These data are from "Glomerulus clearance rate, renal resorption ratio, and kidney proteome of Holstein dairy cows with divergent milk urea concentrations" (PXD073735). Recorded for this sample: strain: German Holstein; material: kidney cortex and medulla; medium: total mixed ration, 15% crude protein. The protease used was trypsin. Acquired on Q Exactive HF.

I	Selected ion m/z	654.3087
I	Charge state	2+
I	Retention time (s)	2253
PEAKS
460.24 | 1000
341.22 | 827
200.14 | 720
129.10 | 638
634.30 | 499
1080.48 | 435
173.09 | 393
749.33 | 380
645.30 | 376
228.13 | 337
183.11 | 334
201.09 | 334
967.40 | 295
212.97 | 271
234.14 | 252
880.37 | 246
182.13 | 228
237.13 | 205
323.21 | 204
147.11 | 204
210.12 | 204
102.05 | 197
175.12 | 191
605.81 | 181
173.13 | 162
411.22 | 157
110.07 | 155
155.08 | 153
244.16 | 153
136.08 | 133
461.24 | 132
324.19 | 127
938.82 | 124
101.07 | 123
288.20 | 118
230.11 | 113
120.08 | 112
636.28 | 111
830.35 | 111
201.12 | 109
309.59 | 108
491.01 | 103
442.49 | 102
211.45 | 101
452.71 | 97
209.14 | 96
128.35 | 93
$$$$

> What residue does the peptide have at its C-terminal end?
K, that is, lysine.

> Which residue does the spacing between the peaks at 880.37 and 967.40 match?
With a residue mass of 87.03, serine (S) matches the gap of 87.03.

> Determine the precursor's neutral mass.
1306.603 Da, i.e. (m/z − 1.00728) × 2.

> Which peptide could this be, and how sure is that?
QVLSMSSDPESK (confident, 99%)

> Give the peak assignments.
147.11 is y(1), 234.14 is y(2), 460.24 is y(4), 749.33 is y(7), 880.37 is y(8), 967.40 is y(9), 1080.48 is y(10), 228.13 is b(2), 341.22 is b(3), 129.10 is y(1)-H2O, 210.12 is b(2)-H2O, 323.21 is b(3)-H2O, 324.19 is b(3)-NH3, 411.22 is b(4)-NH3, 101.07 is a(1), 200.14 is a(2), 645.30 is precursor-H2O++, 173.13 is int. LS-CO, 183.11 is int. LS-H2O, 201.12 is int. LS, 102.05 is imm(E)